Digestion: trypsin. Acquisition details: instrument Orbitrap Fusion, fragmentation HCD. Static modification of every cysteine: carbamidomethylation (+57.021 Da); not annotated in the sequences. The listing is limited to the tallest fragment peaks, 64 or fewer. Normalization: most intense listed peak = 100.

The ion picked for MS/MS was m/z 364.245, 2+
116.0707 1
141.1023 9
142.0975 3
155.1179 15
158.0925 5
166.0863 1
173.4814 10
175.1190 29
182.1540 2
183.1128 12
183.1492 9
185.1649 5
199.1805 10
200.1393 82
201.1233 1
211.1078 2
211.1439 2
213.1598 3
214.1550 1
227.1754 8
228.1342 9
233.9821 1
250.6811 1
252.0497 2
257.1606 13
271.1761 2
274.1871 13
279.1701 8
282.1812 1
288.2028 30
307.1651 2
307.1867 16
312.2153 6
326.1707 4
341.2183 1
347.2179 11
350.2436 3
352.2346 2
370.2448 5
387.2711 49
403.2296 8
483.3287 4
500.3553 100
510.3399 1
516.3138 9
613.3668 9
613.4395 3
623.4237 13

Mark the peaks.
y1-NH3 158.09; y1 175.12; internal LV-CO 185.16; internal LL-CO 199.18; a3 200.14; internal LV 213.16; internal LL 227.18; b3 228.13; y4 2+ 250.68; y2-NH3 271.18; y2 288.20; b4 341.22; y3-NH3 370.24; y3 387.27; y4-NH3 483.33; y4 500.36; y5 613.44

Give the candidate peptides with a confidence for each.
GGLLVLR [near certain]

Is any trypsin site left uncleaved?
No missed sites.

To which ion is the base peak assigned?
Identity of m/z 500.3553: y4 - the last 4 residues (LVLR), charge 1+.

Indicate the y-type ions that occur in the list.
y1, y2, y3, y4 and y5.

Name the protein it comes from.
Cap-specific mRNA (nucleoside-2'-O-)-methyltransferase 1 (CHLRE_06g308300v5, A0A2K3DRI6), residues 252 to 258.